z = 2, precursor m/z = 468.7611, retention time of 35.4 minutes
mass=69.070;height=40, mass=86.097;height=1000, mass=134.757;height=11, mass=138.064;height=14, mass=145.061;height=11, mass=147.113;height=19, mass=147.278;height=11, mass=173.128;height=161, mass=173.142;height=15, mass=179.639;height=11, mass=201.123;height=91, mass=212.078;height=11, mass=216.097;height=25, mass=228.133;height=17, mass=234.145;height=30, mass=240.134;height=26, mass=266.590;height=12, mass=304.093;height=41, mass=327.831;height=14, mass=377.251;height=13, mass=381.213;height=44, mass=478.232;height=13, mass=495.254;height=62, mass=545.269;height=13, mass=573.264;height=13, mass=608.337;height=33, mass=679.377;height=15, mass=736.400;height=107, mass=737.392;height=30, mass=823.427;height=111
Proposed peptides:
#1 ISGAINFSK | 50%
#2 ISGALNFSK | 50%
Precursor neutral mass: 935.508 Da
Peak annotations, taking the likeliest candidate: 86.097 L/I immonium, 145.061 internal SG, 147.113 y1, 173.128 a2, 201.123 b2, 216.097 internal SGA, 228.133 internal IN, 234.145 y2, 240.134 b3-H2O, 381.213 y3, 478.232 y4-NH3, 495.254 y4, 608.337 y5, 679.377 y6, 736.400 y7, 823.427 y8

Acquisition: Source species: Maribacter sp. MAR_2009_72. The enzyme used for digestion was trypsin. Fragmentation was carried out by HCD, with Q Exactive HF as the instrument.